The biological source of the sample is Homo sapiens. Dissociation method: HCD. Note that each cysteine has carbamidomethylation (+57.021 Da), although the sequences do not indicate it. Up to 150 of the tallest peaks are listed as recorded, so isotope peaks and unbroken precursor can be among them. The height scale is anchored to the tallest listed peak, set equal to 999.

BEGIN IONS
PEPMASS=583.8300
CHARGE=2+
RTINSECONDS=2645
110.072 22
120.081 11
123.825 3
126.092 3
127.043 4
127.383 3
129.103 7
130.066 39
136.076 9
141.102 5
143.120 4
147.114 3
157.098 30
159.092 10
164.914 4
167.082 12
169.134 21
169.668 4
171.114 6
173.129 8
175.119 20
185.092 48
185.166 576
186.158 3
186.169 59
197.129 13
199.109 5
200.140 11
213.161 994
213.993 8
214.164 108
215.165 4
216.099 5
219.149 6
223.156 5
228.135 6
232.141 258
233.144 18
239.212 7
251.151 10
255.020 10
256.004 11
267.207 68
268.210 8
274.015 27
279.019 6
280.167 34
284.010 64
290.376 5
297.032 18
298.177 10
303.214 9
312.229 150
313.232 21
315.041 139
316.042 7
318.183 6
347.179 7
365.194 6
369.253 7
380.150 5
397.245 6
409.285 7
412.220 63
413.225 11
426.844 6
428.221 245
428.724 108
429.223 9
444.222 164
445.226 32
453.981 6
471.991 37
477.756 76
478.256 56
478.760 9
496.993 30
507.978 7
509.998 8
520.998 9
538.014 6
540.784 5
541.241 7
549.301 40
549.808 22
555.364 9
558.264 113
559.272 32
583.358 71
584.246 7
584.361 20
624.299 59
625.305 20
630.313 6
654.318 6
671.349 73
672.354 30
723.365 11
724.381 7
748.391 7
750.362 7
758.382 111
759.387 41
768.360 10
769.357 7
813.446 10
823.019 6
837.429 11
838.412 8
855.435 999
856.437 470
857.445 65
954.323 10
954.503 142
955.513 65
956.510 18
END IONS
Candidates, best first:
1) VIVPSLNPDGR - confident, 99%
Modified residues: none
Chemical formula: C51H87N15O16
Calculated mass: 1165.6455 Da
Error: -0.1 ppm
Protein: Carboxypeptidase D (CPD, O75976)
Residues: 1031-1041
Protein's organism: Homo sapiens
Observed mass: 1165.645 Da
Order not fixed by the main ion series: V1-I2, P8-D9
Assigned peaks: y8 855.435 | b2 213.161 | a2 185.166 | y8+i 856.437 | y2 232.141 | y8(2+) 428.221 | y4 444.222 | b3 312.229 | y9 954.503 | y5 558.264 | y7 758.382 | b2+i 214.164 | y8(2+)+i 428.724 | y9(2+) 477.756 | y6 671.349 | y8+2i 857.445 | y9+i 955.513 | int(PSLN) 412.220 | a2+i 186.169 | int(PSLNPD) 624.299 | y9(2+)+i 478.256 | int(PS) 185.092 | y7+i 759.387 | int(PSL-H2O) 280.167 | y5+i 559.272 | y4+i 445.226 | y6+i 672.354 | int(PS-CO) 157.098 | int(VP-CO) 169.134 | b3+i 313.232 | y1 175.119 | int(PSLNPD)+i 625.305 | y9+2i 956.510 | y2+i 233.144 | int(VP) 197.129 | int(PS-H2O) 167.082 | int(PSLN)+i 413.225 | y8-H2O 837.429 | int(LN-CO) 200.140 | int(PSL) 298.177 | y9(2+)+2i 478.760 | y8(2+)+2i 429.223 | y8-NH3 838.412 | b4 409.285 | y5-NH3 541.241 | y6-NH3 654.318 | int(LN) 228.135 | int(IVPS) 397.245 | b2+2i 215.165